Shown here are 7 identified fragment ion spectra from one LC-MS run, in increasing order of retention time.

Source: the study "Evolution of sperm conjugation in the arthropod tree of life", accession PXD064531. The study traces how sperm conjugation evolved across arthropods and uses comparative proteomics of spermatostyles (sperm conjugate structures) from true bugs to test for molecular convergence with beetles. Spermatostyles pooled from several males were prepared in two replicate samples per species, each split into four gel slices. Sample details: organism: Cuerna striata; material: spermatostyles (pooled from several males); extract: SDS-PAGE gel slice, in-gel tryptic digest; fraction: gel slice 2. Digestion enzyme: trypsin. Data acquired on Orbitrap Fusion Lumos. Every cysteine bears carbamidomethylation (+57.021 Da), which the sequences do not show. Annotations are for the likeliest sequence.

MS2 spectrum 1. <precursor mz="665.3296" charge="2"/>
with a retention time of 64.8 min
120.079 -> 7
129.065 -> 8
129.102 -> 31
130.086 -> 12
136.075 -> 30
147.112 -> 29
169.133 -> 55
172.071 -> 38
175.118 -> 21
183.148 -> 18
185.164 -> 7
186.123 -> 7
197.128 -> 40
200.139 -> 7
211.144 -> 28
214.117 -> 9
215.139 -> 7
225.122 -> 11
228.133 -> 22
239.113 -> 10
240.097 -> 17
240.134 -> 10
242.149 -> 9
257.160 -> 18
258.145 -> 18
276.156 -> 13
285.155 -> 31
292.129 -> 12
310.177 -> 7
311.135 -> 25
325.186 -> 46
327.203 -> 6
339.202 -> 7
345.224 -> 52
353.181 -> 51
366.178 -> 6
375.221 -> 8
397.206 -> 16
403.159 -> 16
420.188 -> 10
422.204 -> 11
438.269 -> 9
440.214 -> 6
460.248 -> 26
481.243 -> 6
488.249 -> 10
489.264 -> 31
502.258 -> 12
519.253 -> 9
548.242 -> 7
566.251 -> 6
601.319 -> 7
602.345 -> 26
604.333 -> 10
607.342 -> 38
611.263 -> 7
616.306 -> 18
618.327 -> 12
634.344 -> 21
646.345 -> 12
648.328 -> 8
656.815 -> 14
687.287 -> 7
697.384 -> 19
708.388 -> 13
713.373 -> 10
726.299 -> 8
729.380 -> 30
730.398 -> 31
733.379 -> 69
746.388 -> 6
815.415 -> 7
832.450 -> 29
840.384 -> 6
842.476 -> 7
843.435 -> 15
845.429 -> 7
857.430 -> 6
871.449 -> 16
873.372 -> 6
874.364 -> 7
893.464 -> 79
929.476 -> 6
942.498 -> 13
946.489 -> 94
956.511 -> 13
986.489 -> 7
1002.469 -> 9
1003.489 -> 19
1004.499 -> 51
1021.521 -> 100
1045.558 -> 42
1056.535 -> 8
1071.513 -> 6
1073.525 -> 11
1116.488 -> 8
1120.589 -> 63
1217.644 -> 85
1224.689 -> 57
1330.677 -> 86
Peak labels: 147.11 (y1 +K) | 310.18 (y2 +Y) | 397.21 (y3 +S) | 607.34 (y5 +PL) | 708.39 (y6 +T) | 871.45 (y7 +Y) | 1073.53 (y9 +AM) | 129.10 (y1-H2O) | 130.09 (y1-NH3) | 239.11 (b2-H2O) | 240.10 (b2-NH3) | 311.14 (b3-NH3) | 1002.47 (b9-H2O) | 656.82 (precursor-NH3++) | 136.08 (immonium Y)
Possible identities:
#1 QQAMYTPLSYK: very likely
Chemical formula: C60H92N14O18S
Matched intensity: 13%
From protein: PLAT domain-containing protein (g.19233, A0A1B6GEY0)
Probable co-eluting peptide: IPVQYQINVEK [z=2] - 211.14 (b2) | 276.16 (y2) | 375.22 (y3) | 438.27 (b4) | 489.26 (y4) | 602.35 (y5) | 842.48 (b7) | 893.46 (y7) | 956.51 (b8) | 1021.52 (y8) | 1120.59 (y9) | 1217.64 (y10)

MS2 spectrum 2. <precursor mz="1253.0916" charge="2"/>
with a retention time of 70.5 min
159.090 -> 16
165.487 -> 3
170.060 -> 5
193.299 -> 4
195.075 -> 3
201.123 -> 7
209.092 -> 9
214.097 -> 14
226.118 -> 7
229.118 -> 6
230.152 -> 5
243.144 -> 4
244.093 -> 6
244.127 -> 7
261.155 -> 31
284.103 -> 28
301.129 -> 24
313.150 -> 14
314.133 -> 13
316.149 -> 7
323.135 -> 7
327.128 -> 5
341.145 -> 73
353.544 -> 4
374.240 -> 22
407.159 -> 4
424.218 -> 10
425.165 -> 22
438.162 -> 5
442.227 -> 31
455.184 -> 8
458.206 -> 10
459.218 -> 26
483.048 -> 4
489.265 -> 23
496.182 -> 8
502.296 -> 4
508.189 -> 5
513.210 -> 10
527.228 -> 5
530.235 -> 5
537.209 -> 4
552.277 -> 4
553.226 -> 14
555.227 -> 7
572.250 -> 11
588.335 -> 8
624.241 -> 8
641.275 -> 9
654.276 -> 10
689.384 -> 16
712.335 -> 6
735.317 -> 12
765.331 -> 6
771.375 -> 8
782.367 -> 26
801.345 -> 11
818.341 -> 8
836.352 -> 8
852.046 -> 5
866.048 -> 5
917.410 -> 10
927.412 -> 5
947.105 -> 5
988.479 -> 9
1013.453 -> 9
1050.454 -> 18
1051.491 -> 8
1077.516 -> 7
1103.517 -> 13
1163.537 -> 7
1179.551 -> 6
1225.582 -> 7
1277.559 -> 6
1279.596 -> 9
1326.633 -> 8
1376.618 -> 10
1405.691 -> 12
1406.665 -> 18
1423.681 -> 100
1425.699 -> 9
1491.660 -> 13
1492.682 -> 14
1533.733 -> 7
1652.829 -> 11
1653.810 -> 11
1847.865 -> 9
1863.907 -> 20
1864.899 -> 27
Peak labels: 261.16 (y2 +NK) | 374.24 (y3 +L) | 489.27 (y4 +D) | 588.34 (y5 +V) | 689.38 (y6 +T) | 1225.58 (y10) | 1326.63 (y11 +T) | 1423.68 (y12 +P) | 1652.83 (y14 +TK) | 1864.90 (y16 +PD) | 301.13 (b2 +WN) | 513.21 (b4 +PD) | 641.28 (b5 +Q) | 1179.55 (b10) | 243.14 (y2-H2O) | 244.13 (y2-NH3) | 1077.52 (y9-NH3) | 1405.69 (y12-H2O) | 1406.67 (y12-NH3) | 1847.87 (y16-NH3) | 988.48 (y17-NH3++) | 284.10 (b2-NH3) | 496.18 (b4-NH3) | 624.24 (b5-NH3) | 314.13 (PDT internal) | 316.15 (TVD internal) | 327.13 (NPD internal) | 341.15 (PDQ internal) | 442.23 (PDTK internal) | 458.21 (PTMQ internal) | 537.21 (MQNY internal) | 553.23 (PDQPD internal) | 572.25 (PTMQN internal) | 654.28 (PDQPDT internal) | 735.32 (PTMQNY internal) | 159.09 (immonium W)
Possible identities:
#1 WNPDQPDTKPTMQNYTVDLNK: near certain
Chemical formula: C109H165N29O37S
Matched intensity: 57%
From protein: Succinate dehydrogenase [ubiquinone] iron-sulfur subunit, mitochondrial (g.18383, A0A1B6GN00)

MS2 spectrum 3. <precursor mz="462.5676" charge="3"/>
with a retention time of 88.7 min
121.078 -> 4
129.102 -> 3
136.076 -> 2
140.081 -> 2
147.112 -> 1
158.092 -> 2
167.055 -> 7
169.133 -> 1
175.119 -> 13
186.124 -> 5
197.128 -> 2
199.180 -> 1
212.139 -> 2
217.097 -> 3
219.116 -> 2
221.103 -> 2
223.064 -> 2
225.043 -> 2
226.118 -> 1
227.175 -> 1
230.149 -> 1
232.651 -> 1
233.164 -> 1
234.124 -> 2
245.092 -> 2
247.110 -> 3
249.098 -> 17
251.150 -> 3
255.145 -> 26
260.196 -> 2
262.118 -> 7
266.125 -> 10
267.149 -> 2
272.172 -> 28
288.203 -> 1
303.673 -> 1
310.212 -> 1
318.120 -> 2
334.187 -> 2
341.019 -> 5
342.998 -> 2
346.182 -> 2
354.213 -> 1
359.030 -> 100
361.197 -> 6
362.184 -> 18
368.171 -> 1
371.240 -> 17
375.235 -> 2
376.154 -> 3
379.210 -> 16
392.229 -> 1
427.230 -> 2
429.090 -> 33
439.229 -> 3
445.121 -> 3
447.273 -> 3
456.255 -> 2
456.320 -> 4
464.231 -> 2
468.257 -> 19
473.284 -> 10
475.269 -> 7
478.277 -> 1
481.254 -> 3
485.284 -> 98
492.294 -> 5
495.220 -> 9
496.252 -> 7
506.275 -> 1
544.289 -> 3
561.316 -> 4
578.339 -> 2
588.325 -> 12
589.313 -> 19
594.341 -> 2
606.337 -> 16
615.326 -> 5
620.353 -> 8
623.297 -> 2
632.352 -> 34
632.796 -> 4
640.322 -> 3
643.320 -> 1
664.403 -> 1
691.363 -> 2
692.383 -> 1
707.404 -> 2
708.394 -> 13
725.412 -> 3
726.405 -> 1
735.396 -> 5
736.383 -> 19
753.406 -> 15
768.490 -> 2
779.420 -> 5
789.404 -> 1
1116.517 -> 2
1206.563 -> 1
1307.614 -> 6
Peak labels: 175.12 (y1 +R) | 288.20 (y2 +I) | 473.28 (y4 +NA) | 620.35 (y5 +F) | 247.11 (b2 +M(ox)V) | 376.15 (b3 +E) | 158.09 (y1-NH3) | 456.26 (y4-NH3) | 219.12 (a2) | 136.08 (immonium Y)
Possible identities:
#1 M(ox)VEYNIFNAIR: very likely
Chemical formula: C62H96N16O18S
Matched intensity: 6%

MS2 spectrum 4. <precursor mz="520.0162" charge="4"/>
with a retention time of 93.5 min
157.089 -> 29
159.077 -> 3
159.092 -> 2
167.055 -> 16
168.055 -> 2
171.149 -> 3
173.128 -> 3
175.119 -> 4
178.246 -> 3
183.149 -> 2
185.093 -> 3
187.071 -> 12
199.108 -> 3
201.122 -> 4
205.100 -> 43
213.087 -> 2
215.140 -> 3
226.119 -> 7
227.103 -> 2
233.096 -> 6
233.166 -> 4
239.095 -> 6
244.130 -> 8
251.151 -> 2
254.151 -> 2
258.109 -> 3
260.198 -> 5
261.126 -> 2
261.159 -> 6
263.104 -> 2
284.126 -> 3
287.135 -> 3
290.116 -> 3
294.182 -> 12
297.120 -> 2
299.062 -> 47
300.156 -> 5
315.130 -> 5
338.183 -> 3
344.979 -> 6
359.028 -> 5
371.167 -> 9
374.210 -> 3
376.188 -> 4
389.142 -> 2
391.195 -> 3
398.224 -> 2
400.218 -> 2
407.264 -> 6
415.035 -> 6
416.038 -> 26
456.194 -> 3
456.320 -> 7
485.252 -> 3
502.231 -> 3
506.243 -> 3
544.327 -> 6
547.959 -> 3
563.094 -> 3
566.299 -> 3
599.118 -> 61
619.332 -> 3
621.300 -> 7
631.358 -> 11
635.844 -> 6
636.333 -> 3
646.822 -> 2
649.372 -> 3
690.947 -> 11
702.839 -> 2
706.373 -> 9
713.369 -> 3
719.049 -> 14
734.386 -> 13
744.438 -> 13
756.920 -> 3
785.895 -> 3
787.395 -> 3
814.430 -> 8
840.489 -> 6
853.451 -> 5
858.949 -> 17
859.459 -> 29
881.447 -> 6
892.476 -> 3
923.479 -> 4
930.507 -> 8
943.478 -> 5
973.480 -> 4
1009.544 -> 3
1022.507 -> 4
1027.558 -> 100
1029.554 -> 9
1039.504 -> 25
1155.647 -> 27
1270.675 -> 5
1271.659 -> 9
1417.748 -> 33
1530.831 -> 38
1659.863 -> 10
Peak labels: 294.18 (y2 +FK) | 407.26 (y3 +L) | 544.33 (y4 +H) | 631.36 (y5 +S) | 744.44 (y6 +L) | 859.46 (y7 +D) | 930.51 (y8 +A) | 1027.56 (y9 +P) | 1155.65 (y10 +K) | 1270.68 (y11 +D) | 635.84 (y11++) | 1417.75 (y12 +F) | 1530.83 (y13 +L) | 1659.86 (y14 +E) | 858.95 (y15++ +G) | 233.10 (b2 +TM) | 290.12 (b3 +G) | 1009.54 (y9-H2O) | 756.92 (y13-H2O++) | 205.10 (a2) | 159.08 (GE-CO internal) | 173.13 (LS-CO internal) | 187.07 (GE internal) | 201.12 (LS internal) | 233.17 (LF-CO internal) | 244.13 (DK internal) | 251.15 (HL internal) | 258.11 (AGE internal) | 261.16 (LF internal) | 263.10 (FD internal) | 284.13 (PAD internal) | 300.16 (GEL internal) | 315.13 (GAGE internal) | 338.18 (LSH internal) | 376.19 (LFD internal) | 391.20 (FDK internal) | 485.25 (SHLF internal) | 621.30 (PADLSH internal)
Possible identities:
#1 TMGAGELFDKPADLSHLFK: near certain
Chemical formula: C94H145N23O28S
Matched intensity: 50%

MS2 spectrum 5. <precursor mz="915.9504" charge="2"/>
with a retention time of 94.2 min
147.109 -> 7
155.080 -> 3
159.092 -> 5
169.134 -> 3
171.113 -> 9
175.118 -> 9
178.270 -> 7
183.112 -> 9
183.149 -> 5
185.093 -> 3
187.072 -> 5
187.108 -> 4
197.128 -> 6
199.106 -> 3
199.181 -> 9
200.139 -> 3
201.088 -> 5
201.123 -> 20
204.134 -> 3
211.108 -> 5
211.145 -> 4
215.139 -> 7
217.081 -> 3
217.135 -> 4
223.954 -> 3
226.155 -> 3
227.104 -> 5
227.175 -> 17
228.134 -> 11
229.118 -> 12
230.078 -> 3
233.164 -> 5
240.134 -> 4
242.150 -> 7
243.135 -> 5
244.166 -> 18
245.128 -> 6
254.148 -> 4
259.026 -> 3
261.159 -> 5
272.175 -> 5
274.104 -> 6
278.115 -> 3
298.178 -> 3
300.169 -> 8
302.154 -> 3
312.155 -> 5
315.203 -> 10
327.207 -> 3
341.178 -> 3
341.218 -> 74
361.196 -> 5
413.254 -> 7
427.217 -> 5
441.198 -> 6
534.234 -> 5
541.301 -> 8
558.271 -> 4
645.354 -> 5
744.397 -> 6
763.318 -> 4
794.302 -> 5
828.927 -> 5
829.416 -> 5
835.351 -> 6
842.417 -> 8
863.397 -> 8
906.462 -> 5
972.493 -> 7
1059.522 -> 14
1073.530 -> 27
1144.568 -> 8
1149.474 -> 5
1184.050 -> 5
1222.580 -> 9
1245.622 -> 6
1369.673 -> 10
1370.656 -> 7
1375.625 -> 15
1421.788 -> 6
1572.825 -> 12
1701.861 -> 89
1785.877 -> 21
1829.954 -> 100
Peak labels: 175.12 (y1 +R) | 361.20 (y2 +W) | 645.35 (y5 +GQV) | 972.49 (y8 +NNV) | 1059.52 (y9 +S) | 1222.58 (y10 +Y) | 1369.67 (y11 +F) | 171.11 (b2 +GL) | 242.15 (b3 +A) | 159.09 (immonium W)
Possible identities:
#1 GLAGYFYSNNVGQVWR: very likely
Chemical formula: C85H119N23O23
Matched intensity: 10%
From protein: Aldehyde dehydrogenase domain-containing protein (g.20142, A0A1B6FCG2)

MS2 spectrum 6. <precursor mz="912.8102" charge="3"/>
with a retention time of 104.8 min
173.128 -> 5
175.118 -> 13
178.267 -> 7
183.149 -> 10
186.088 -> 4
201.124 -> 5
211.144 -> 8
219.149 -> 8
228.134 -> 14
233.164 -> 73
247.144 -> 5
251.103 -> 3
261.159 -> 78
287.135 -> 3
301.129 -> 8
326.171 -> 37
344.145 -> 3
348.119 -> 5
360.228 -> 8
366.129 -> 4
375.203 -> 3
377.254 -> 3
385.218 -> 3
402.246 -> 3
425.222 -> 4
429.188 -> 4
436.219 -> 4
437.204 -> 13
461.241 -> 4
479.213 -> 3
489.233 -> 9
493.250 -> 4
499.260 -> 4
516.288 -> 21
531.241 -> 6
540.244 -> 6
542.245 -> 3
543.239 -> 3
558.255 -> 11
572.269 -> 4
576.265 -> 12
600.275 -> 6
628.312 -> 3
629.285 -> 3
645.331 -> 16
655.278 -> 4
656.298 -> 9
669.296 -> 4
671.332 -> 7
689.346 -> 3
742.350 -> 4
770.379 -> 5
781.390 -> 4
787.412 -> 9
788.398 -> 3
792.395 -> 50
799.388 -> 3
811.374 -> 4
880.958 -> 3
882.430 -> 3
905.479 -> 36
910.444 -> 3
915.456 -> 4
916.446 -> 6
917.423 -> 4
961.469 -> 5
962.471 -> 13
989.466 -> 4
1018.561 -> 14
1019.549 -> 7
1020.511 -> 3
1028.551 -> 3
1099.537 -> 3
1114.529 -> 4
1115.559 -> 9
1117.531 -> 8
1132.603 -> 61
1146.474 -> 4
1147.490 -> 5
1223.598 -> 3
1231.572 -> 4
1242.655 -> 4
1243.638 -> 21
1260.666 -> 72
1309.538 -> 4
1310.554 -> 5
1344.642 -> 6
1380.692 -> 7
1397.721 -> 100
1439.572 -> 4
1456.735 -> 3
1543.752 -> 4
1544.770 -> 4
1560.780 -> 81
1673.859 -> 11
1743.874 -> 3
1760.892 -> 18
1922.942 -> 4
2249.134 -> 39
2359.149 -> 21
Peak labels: 175.12 (y1 +R) | 402.25 (y3 +NI) | 516.29 (y4 +N) | 645.33 (y5 +E) | 792.40 (y6 +F) | 905.48 (y7 +I) | 1018.56 (y8 +L) | 1132.60 (y9 +N) | 1260.67 (y10 +Q) | 1397.72 (y11 +H) | 1560.78 (y12 +Y) | 1673.86 (y13 +I) | 1760.89 (y14 +S) | 880.96 (y14++) | 962.47 (y15++ +Y) | 2249.13 (y18 +PLD) | 261.16 (b2 +LF) | 360.23 (b3 +V) | 385.22 (y3-NH3) | 499.26 (y4-NH3) | 628.31 (y5-NH3) | 1242.66 (y10-H2O) | 1243.64 (y10-NH3) | 1380.69 (y11-NH3) | 1543.75 (y12-NH3) | 1743.87 (y14-NH3) | 2359.15 (y19-H2O) | 233.16 (a2) | 173.13 (SI-CO internal) | 183.15 (PL-CO internal) | 201.12 (SI internal) | 211.14 (PL internal) | 219.15 (FV-CO internal) | 228.13 (VQ internal) | 247.14 (FV internal) | 251.10 (YS internal) | 301.13 (YH internal) | 326.17 (PLD internal) | 348.12 (DYS-H2O internal) | 366.13 (DYS internal) | 375.20 (FVQ internal) | 429.19 (YHQ internal) | 479.21 (LDYS internal) | 489.23 (PLDY internal) | 493.25 (HQNL internal) | 576.27 (PLDYS internal) | 689.35 (PLDYSI internal)
Possible identities:
#1 LFVQPLDYSIYHQNLIFENNIR: near certain
Chemical formula: C128H190N32O35
Matched intensity: 78%
From protein: Uncharacterized protein (g.31409, A0A1B6G2B4)

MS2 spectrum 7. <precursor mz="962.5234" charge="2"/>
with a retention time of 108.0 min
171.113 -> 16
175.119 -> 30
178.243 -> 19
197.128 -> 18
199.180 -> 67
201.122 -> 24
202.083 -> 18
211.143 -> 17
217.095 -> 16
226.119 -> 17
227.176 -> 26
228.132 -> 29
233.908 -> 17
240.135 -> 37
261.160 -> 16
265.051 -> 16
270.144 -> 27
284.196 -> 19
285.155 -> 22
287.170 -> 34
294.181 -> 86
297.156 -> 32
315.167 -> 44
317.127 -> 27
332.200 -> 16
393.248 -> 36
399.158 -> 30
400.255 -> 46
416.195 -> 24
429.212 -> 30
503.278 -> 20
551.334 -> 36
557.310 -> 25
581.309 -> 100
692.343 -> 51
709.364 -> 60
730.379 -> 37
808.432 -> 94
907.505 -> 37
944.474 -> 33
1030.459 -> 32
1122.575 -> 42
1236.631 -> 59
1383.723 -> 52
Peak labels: 294.18 (y2 +FK) | 393.25 (y3 +V) | 581.31 (y5 +GM) | 709.36 (y6 +Q) | 808.43 (y7 +V) | 907.51 (y8 +V) | 1122.58 (y10 +SQ) | 1236.63 (y11 +N) | 1383.72 (y12 +F) | 227.18 (b2 +IL) | 284.20 (b3 +G) | 692.34 (y6-NH3) | 199.18 (a2) | 171.11 (LG internal) | 202.08 (NS internal) | 228.13 (QV internal) | 261.16 (LF internal) | 285.16 (VQG internal) | 297.16 (SQV-H2O internal) | 315.17 (SQV internal) | 317.13 (QGM internal) | 416.20 (VQGM internal)
Possible identities:
#1 ILGSGLFNSQVVQGMVFK: near certain
Chemical formula: C88H142N22O24S
Matched intensity: 62%
From protein: T-complex protein 1 subunit theta (g.20738, A0A1B6FCW8)